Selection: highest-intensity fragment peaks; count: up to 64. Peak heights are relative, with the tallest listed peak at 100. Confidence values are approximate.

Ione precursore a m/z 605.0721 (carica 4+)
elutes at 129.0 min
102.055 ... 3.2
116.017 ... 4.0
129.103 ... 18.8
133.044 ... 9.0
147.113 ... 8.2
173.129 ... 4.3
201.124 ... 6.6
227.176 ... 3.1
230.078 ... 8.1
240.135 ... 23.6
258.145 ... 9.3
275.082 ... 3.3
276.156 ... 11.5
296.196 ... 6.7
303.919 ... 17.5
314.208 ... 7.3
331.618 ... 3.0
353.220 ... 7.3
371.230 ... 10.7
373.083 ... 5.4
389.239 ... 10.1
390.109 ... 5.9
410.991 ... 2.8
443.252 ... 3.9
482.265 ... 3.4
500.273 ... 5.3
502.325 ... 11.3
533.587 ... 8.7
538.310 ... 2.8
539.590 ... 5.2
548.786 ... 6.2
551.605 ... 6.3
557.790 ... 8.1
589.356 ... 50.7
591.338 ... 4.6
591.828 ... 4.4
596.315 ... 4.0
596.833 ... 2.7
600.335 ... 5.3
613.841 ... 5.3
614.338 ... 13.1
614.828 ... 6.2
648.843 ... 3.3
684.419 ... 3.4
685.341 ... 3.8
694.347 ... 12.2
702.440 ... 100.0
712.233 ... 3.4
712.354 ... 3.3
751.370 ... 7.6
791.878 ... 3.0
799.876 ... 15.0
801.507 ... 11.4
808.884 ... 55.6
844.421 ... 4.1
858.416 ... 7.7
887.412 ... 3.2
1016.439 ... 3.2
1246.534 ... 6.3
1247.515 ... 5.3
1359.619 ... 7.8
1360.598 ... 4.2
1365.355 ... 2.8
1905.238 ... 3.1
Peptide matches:
* EKIETELRDIC(+57.02)NDVLSLLEK (0.99)
PTMs: carbamidomethylation on C11
Formula: C103H177N27O37S
Calculated monoisotopic mass: 2416.2519 Da
Explained intensity: 78%
Protein match: 14-3-3 protein zeta/delta (Ywhaz, P63101)
Position in protein: 84-103
Organism: Mus musculus
Measured neutral mass: 2416.259 Da
Order not fixed by the main ion series: E1-K2, T5-D9
Peaks accounted for: 102.06 [a1] | 129.10 [y1-H2O] | 133.04 [immonium C(cam)] | 147.11 [y1] | 173.13 [int. LS-CO] | 201.12 [int. LS] | 227.18 [int. LL] | 230.08 [int. ND] | 240.14 [b2-H2O] | 258.15 [b2] | 275.08 [int. C(+57.02)N] | 276.16 [y2] | 296.20 [int. LSL-H2O] | 314.21 [int. LSL] | 353.22 [b3-H2O] | 371.23 [b3] | 389.24 [y3] | 390.11 [int. C(+57.02)ND] | 443.25 [int. SLLE] | 482.27 [b4-H2O] | 500.27 [b4] | 502.33 [y4] | 539.59 [b13^3+] | 548.79 [b9-H2O^2+] | 557.79 [b9^2+] | 589.36 [y5] | 614.34 [b10^2+] | 685.34 [b11-H2O^2+] | 694.35 [b11^2+] | 702.44 [y6] | 712.35 [b6-H2O] | 751.37 [b12^2+] | 799.88 [b13-H2O^2+] | 801.51 [y7] | 808.88 [b13^2+] | 858.42 [b14^2+]

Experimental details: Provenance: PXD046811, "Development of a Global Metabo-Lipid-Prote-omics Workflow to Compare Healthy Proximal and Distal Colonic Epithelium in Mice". Sampled organism(s): Mus musculus. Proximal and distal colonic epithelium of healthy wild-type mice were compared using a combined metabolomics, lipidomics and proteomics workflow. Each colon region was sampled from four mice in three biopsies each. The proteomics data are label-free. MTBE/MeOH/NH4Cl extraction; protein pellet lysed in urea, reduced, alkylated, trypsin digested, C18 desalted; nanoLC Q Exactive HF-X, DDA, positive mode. Recorded for this sample: genotype: wild type; health: healthy. The digesting enzyme was trypsin. Instrument: Q Exactive HF-X; fragmentation: HCD.